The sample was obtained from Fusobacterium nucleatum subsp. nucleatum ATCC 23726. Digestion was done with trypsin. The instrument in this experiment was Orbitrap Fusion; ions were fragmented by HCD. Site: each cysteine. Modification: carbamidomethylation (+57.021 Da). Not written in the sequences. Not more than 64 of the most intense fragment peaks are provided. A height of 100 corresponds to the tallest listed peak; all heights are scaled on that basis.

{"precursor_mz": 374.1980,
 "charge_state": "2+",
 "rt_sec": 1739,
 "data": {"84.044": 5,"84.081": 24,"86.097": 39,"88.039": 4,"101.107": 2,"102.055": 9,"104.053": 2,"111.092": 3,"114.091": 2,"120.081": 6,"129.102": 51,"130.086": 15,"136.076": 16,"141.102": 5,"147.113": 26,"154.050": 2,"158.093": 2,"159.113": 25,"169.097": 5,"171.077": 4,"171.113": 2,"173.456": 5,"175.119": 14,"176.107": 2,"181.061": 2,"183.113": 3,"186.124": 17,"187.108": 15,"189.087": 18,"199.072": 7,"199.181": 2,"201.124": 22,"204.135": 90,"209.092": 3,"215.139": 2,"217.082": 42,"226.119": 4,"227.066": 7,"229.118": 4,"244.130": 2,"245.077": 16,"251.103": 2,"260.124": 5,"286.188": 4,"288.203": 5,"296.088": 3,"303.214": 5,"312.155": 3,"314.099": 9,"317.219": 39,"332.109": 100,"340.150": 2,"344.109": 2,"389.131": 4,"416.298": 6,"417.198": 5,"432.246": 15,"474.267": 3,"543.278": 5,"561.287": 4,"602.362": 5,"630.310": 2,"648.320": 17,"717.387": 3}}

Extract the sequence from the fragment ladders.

Precursor neutral mass is 746.381 Da (m/z 374.1980, charge state 2+).

y series, read from the C-terminus, beginning at water plus a proton (19.018):
y1 147.113: +128.095 = K
y2 204.135: +57.022 = G
y3 317.219: +113.084 = L/I
y4 432.246: +115.027 = D
y5 561.287: +129.041 = E
y6 648.320: +87.033 = S
From the final y ion to the whole peptide (MH+): 99.07 = V

Result: VSEDIGK, 746.381 Da (calculated). The mass differences alone cannot distinguish L from I.

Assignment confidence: 0.99
Identified fragments:
ion	m/z
imm(E-H2O)	84.04
imm(K-NH3)	84.08
imm(L/I)	86.10
imm(D)	88.04
imm(K)	101.11
imm(E)	102.06
y(1)-H2O	129.10
y(1)-NH3	130.09
y(1)	147.11
a(2)	159.11
b(2)-H2O	169.10
y(2)-H2O	186.12
b(2)	187.11
y(2)	204.14
int. SED-H2O	314.10
y(3)	317.22
int. SED	332.11
y(4)	432.25
y(5)-H2O	543.28
y(5)	561.29
y(6)-H2O	630.31
y(6)	648.32